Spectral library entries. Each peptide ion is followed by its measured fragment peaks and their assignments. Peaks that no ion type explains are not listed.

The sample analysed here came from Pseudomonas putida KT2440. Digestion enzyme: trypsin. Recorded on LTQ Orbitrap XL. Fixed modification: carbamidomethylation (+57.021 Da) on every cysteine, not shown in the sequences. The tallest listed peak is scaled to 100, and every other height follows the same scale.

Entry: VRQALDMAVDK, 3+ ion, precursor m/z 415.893
104.053 35 imm. M
129.102 44 y1-H2O
130.086 8 y1-NH3
147.113 34 y1
219.078 8 internal-DM-CO
247.075 8 internal-DM
262.140 67 y2
318.110 15 internal-DMA
361.207 35 y3
384.235 25 b3
427.278 17 a4
432.246 47 y4
455.272 100 b4
563.284 17 y5
568.359 8 b5
678.312 32 y6
683.384 51 b6
Match confidence: almost certain, 99%

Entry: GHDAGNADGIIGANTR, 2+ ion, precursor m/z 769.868
167.093 20 a2
195.087 100 b2
292.103 4 b3-H2O
310.113 48 b3
381.151 18 b4
518.269 31 y5
623.251 4 b7
631.351 23 y6
738.270 3 b8
761.351 14 prec-NH3++
801.453 43 y8
916.485 15 y9
987.520 14 y10
1101.554 4 y11
1158.587 33 y12
1229.624 34 y13
1344.651 48 y14
Match confidence: almost certain, 99%

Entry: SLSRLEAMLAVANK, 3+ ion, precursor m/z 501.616
104.053 86 imm. M
129.102 72 y1-H2O
147.112 7 y1
171.113 6 internal-AV
173.128 100 a2
175.089 15 internal-AM-CO
201.122 7 b2
203.084 14 internal-AM
261.155 35 y2
332.193 54 y3
431.261 43 y4
615.379 42 y6
651.860 56 y12++
686.381 16 b6
757.417 82 b7
888.459 85 b8
Match confidence: almost certain, 99%